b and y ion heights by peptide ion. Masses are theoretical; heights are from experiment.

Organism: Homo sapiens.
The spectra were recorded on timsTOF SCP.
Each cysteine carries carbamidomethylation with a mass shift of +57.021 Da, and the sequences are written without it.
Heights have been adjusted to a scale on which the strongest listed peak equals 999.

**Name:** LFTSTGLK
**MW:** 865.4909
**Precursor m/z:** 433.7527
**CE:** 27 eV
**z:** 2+
mass/charge	Height	ion
317.2183	999	y3
606.3457	889	y6
260.1969	755	y2
261.1598	674	b2
753.4141	651	y7
505.2980	616	y5
607.3086	569	b6
418.2660	465	y4

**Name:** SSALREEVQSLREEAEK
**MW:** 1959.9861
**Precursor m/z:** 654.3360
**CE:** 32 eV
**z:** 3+
mass/charge	Height	ion
907.9476	999	b16 2+
743.3864	413	b13 2+
594.8146	371	y10 2+
843.4263	320	b15 2+
258.1505	308	b5 2+
644.3362	229	b6
476.2351	199	y4
1188.6219	190	y10
605.2777	187	y5
961.4949	178	y8
807.9077	163	b14 2+
773.3788	142	b7
678.8651	87	b12 2+
872.4472	30	b8
1087.5378	30	b10

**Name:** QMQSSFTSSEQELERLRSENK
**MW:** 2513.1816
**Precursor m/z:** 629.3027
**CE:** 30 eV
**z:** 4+
mass/charge	Height	ion
852.9292	999	y14 2+
903.4531	965	y15 2+
809.4132	897	y13 2+
562.2290	829	b5
1020.5032	772	y17 2+
897.3771	601	b8
475.1970	284	b4

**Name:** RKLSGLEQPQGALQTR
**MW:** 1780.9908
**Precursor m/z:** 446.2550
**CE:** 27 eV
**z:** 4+
mass/charge	Height	ion
404.2252	999	y3
645.3679	992	y6
328.2161	823	b6 2+
456.7667	823	b8 2+
517.3093	718	y4
870.4792	711	y8
398.2874	689	b3
505.2931	619	b9 2+
588.3464	591	y5
542.3409	549	b5
912.5261	549	b8
633.3517	542	b12 2+
387.2169	535	y7 2+
784.4676	535	b7
392.7374	528	b7 2+
276.1666	485	y2
773.4265	464	y7
655.4250	429	b6

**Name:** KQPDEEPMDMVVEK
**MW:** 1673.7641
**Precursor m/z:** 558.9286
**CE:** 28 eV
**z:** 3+
mass/charge	Height	ion
598.2831	999	b5
851.4001	766	y7
727.3257	636	b6
412.6929	619	b7 2+
469.2405	601	b4
720.3597	590	y6
474.7301	505	y8 2+
375.2238	454	y3
605.3327	414	y5
474.2922	409	y4
773.8418	380	y13 2+
700.3152	324	b12 2+
948.4529	284	y8

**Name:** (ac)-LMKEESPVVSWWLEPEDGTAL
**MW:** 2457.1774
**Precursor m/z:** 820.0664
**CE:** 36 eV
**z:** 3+
mass/charge	Height	ion
544.2800	999	b4
476.2351	349	y5
528.2757	268	b9 2+
673.3225	268	b5
605.2777	247	y6
415.2374	195	b3
702.3304	138	y7

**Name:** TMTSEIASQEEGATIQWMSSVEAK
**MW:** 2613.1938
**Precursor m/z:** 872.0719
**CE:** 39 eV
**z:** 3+
mass/charge	Height	ion
233.0954	999	b2
334.1431	824	b3
640.3212	797	y11 2+
446.2609	776	y4
469.2260	761	y8 2+
937.4448	755	y8
550.2177	747	b5
533.2930	734	y5
533.2553	643	y9 2+
620.3250	538	y6
734.3389	517	b7
1436.6210	482	b14
347.1925	475	y3
751.3655	426	y7
663.3018	349	b6
421.1751	314	b4
833.3931	314	y15 2+
821.3710	293	b8
1065.5034	265	y9
949.4295	77	b9

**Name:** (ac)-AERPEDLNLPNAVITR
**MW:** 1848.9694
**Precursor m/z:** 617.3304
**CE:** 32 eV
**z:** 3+
mass/charge	Height	ion
838.4361	999	b15 2+
385.7296	831	y7 2+
770.4519	700	y7
540.7697	663	b9 2+
967.4479	635	b8
559.3562	605	y5
997.5789	605	y9
740.3210	561	b6
488.3191	539	y4
399.1987	423	b3
883.5359	423	y8
673.3992	408	y6
1080.5320	401	b9
853.4050	379	b7
625.2940	80	b5

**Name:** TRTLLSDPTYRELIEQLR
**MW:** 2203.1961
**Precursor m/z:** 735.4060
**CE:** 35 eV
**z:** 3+
mass/charge	Height	ion
709.3936	999	y11 2+
787.4308	994	b7
585.3719	659	b5
545.3042	504	y4
974.0309	438	y16 2+
672.4039	434	b6
894.9781	429	b15 2+
866.9650	405	y14 2+
900.5149	330	y7
258.1561	316	b2
658.3882	250	y5
416.2616	212	y3
771.4723	203	y6
830.4568	193	b14 2+
652.8515	42	b11 2+

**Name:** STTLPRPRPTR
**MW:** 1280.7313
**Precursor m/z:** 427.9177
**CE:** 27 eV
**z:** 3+
mass/charge	Height	ion
313.6903	999	y5 2+
496.8092	957	y8 2+
547.3331	957	y9 2+
440.2672	880	y7 2+
373.2194	685	y3
554.3171	454	b10 2+
656.3726	447	b6

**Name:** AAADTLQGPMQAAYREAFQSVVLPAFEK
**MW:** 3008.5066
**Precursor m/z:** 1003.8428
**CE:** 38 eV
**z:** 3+
mass/charge	Height	ion
591.3137	999	y5
810.9409	897	y14 2+
873.4174	846	b17 2+
1141.5856	780	y20 2+
671.3359	766	b7
423.2238	715	y3
430.1932	671	b5
704.3978	649	y6
543.2773	642	b6
1010.9809	642	b19 2+
1153.5653	635	b22 2+
825.4101	620	b9
1117.6252	583	y10
1234.1256	539	y22 2+
728.3574	518	b8
1389.6467	445	b14
902.5346	438	y8
989.5666	438	y9
1290.6676	401	y23 2+
803.4662	350	y7
352.7025	66	y6 2+
1084.5092	66	b11

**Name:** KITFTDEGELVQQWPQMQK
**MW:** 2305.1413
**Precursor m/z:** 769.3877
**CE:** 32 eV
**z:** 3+
mass/charge	Height	ion
838.4199	999	b14 2+
631.3232	834	y5
406.2119	808	y3
567.7875	718	b10 2+
617.3217	718	b11 2+
446.7242	680	b8 2+
473.2342	680	y7 2+
537.2635	638	y8 2+
892.4411	632	b8
706.3770	579	b6
745.3803	563	b13 2+
950.9756	558	b16 2+
409.2049	547	y6 2+
490.3024	537	b4
886.9464	526	b15 2+
736.3718	473	y12 2+
511.2455	409	b9 2+
681.3510	393	b12 2+
1361.6947	388	b12
835.4196	335	b7
1021.4836	303	b9
275.1714	287	y2
945.4611	276	y7
1073.5197	271	y8
1233.6361	266	b11
817.4025	223	y6
591.3501	218	b5
1134.5677	181	b10

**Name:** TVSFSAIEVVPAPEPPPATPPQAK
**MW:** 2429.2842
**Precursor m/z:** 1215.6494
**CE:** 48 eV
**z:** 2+
mass/charge	Height	ion
1003.5571	999	y10
540.3140	735	y5
641.3617	735	y6
1033.5564	607	b10
1300.6896	558	y13
706.3770	548	b7
934.4880	421	b9

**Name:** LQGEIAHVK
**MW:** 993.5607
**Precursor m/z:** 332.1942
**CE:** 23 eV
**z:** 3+
mass/charge	Height	ion
383.2401	999	y3
454.2773	619	y4
377.2163	549	y7 2+
567.3613	491	y5
696.4039	485	y6
753.4254	380	y7
284.1843	169	y5 2+